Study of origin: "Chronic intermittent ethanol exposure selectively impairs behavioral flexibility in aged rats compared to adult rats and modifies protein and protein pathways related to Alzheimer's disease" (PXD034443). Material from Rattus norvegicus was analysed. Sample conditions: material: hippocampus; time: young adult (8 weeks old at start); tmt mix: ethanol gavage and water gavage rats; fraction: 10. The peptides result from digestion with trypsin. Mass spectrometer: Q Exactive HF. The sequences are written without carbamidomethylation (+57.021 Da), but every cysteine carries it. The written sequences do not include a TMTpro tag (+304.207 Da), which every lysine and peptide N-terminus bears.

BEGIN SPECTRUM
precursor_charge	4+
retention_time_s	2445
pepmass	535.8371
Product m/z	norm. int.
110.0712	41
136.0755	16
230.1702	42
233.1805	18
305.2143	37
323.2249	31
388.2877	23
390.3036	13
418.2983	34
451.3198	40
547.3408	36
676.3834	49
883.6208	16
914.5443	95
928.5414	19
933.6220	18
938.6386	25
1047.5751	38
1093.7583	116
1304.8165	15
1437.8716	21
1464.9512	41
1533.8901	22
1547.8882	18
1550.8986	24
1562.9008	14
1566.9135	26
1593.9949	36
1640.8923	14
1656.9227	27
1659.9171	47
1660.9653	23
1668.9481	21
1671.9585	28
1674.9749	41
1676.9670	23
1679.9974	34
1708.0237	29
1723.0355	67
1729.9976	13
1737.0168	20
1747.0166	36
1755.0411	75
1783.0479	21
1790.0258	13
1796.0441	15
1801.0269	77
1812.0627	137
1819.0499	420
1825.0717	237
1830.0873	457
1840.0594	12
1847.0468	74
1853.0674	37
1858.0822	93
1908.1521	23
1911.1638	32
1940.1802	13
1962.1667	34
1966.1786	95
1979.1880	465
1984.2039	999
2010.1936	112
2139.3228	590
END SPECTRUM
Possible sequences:
1. IEETNRPLKK (fairly high, 90%)
Modifications: only the fixed ones; Molecular formula: C77[13C]21H169N19[15N]6O26; Monoisotopic mass: 2139.3197 Da; Precursor mass error: -0.2 ppm; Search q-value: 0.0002; Species: Rattus norvegicus; Order not shown by the fragments: T4-R6, P7-L8
Matched peaks: {"305.2143": "cleaved tag", "390.3036": "a1", "418.2983": "b1", "451.3198": "y1", "547.3408": "b2", "676.3834": "b3", "883.6208": "y2", "1047.5751": "b6", "1093.7583": "y4", "1464.9512": "y7", "1593.9949": "y8", "1723.0355": "y9"}